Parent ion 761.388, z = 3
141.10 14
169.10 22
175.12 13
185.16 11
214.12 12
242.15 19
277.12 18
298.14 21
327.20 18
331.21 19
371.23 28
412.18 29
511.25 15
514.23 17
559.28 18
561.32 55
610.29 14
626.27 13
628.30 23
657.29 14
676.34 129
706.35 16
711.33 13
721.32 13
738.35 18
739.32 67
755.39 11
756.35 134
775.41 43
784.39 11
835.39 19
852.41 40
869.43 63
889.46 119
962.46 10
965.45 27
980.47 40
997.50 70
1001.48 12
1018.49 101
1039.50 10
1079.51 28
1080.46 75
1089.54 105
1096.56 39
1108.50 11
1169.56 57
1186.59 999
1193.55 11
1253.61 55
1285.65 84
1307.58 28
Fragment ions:
y1 +R 175.12
y3 +GV 331.21
y5 +MV 561.32
y6 +D 676.34
y7 +V 775.41
y8 +N 889.46
y9 +E 1018.49
y10 +A 1089.54
y11 +P 1186.59
y12 +V 1285.65
b2 +VN 214.12
b5 +QGD 514.23
b7 +LE 756.35
b8 +I 869.43
b9 +Q 997.50
b10 +V 1096.56
y9-NH3 1001.48
y11-NH3 1169.56
b6-NH3 610.29
b7-H2O 738.35
b7-NH3 739.32
b8-NH3 852.41
b9-NH3 980.47
prec-H2O(3+) 755.39
internal PA-CO 141.10
internal PA 169.10
internal IQ 242.15
internal PAE 298.14
internal PAEN 412.18
internal PAENV 511.25
internal PAENVD 626.27
Best match: VNQGDLEIQVPAENVDMVGVR
Estimated confidence: 0.99
Backbone bonds with an ion: 14 of 20
Measured neutral mass: 2281.142 Da
Order not fixed by the main ion series: V1-N2, Q3-D5, L6-E7, M17-V18, G19-V20

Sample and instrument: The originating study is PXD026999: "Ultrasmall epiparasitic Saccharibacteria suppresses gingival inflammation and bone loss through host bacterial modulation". The sample under study is from Schaalia odontolytica. The study asks how association with the ultrasmall epibiont Saccharibacteria (TM7) changes its host bacterium Schaalia odontolytica XH001 and its ability to induce periodontal inflammation. Cell wall proteomes of XH001 cultures with and without the TM7 epibiont (5 biological replicates each) were compared by nanoLC-MS/MS. Experimental condition: material: cell wall; medium: brain heart infusion (BHI) broth; time: 24 h growth; extract: mutanolysin-released cell wall proteins. Proteins were proteolysed with trypsin. Source instrument: Orbitrap Fusion.